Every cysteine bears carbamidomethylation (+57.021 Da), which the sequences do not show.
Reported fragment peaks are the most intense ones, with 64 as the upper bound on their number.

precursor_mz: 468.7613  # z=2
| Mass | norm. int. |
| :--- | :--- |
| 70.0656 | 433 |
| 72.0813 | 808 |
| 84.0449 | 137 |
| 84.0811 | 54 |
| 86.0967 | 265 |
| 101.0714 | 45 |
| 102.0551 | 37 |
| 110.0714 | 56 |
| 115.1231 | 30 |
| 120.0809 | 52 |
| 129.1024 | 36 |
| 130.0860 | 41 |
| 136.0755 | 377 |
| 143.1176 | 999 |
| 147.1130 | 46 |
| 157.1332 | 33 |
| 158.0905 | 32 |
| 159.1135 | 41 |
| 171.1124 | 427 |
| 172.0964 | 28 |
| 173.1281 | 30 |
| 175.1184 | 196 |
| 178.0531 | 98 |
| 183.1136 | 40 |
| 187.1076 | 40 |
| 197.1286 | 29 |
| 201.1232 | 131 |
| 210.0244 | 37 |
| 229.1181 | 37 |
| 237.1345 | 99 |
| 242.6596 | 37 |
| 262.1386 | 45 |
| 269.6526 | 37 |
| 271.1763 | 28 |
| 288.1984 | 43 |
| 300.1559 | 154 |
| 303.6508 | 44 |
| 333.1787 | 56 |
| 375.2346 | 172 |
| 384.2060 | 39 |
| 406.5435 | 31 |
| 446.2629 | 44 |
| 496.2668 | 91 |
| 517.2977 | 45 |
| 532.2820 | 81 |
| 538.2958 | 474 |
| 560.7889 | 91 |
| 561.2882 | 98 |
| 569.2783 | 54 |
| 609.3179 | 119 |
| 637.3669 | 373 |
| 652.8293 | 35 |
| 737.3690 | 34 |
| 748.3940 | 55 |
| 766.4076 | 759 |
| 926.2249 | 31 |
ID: AVEVYSLR
P(correct): 99%
Modified residues: none
Chemical formula: C42H69N11O13
Mass error: +0.4 ppm
Source protein: 6-deoxyerythronolide-B synthase (RAM_03175, A0A9R0NRA2)
Protein positions: 1012-1019
Observed mass: 935.508 Da
Order taken from the database: A1-V2
Marked peaks:
143.1176: a2
72.0813: immonium V
766.4076: y6
538.2958: y4
171.1124: b2
136.0755: immonium Y
637.3669: y5
86.0967: immonium L/I
175.1184: y1
375.2346: y3
300.1559: b3
84.0449: immonium E-H2O
201.1232: internal SL
748.3940: y6-H2O
288.1984: y2
183.1136: internal SL-H2O
269.6526: y4(2+)
229.1181: internal VE
102.0551: immonium E
158.0905: y1-NH3
173.1281: internal SL-CO
271.1763: y2-NH3
Probably co-isolated: VHFGQPGYAIADK/3 at m/z 468.24, with y1 147.1130, b2 237.1345, y2 262.1386, y3 333.1787, y4 446.2629, y5 517.2977, b5 569.2783

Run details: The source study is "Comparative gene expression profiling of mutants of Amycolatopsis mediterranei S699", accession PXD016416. Taxon: Amycolatopsis mediterranei S699. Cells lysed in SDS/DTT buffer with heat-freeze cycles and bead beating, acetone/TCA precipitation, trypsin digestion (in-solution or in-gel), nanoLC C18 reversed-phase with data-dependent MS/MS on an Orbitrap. Cleaved with trypsin. The instrument used was Q Exactive.